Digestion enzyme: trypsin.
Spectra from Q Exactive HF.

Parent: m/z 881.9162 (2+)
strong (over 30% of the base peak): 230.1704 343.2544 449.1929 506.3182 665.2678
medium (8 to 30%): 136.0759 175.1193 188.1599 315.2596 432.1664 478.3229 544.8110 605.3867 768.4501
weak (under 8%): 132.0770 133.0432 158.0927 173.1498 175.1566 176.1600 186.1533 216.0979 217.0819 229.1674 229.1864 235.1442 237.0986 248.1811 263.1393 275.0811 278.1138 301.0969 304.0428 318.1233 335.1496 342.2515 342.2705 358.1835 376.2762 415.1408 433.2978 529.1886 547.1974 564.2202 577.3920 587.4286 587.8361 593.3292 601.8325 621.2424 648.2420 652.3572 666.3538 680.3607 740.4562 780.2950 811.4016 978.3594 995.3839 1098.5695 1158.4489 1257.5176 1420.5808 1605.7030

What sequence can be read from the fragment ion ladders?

The neutral mass calculated from the precursor m/z 881.9162 and charge 2+ is 1761.818 Da.

From a start of water plus a proton (19.018), the y ions read from the C-terminal end:
y1 175.1193: +156.1015 = R
y2 335.1496: +160.0303 = C(+57.02)
y3 449.1929: +114.0433 = N
y4 564.2202: +115.0273 = D
y5 665.2678: +101.0476 = T
y6 780.2950: +115.0272 = D
y8 995.3839: +215.0889 = possibly N + T, or Q + S (order not shown)
y9 1158.4489: +163.0650 = Y
y10 1257.5176: +99.0687 = V
y11 1420.5808: +163.0632 = Y
Going from the last y ion to the whole peptide (MH+): 342.24 = L/I with the terminal +229.16

b series read N-terminus first; origin at a proton (1.007):
b1 343.2544: +342.2471 = L/I with the terminal +229.16
b2 506.3182: +163.0638 = Y
b3 605.3867: +99.0685 = V
b4 768.4501: +163.0634 = Y
b(n) 1098.5695: +330.1194 = residues not identified by this step

Sequence with mass gaps: [TMT6plex]-LYVY{215.0889}DTDNC[Carbamidomethyl]R. L = Leu or Ile.

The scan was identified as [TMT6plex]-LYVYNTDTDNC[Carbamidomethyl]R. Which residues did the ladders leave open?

215.0889 = NT (calculated 215.091)
The peptide's calculated mass is 1761.819 Da.

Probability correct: 99%
What each peak is: immonium C(cam) 133.0432, immonium Y 136.0759, y1-NH3+ 158.0927, y1+ 175.1193, int. NT 216.0979, int. TD 217.0819, intact tag 230.1704, int. YV-CO 235.1442, int. YV 263.1393, int. NC[Carbamidomethyl] 275.0811, int. YN 278.1138, a1+ 315.2596, y2-NH3+ 318.1233, y2+ 335.1496, b1+ 343.2544, y3-NH3+ 432.1664, y3+ 449.1929, a2+ 478.3229, b2+ 506.3182, y4-NH3+ 547.1974, y4+ 564.2202, a3+ 577.3920, b3+ 605.3867, y5-NH3+ 648.2420, y5+ 665.2678, a4+ 740.4562, b4+ 768.4501, y6+ 780.2950, y8-NH3+ 978.3594, y8+ 995.3839, b7+ 1098.5695, y9+ 1158.4489, y10+ 1257.5176, y11+ 1420.5808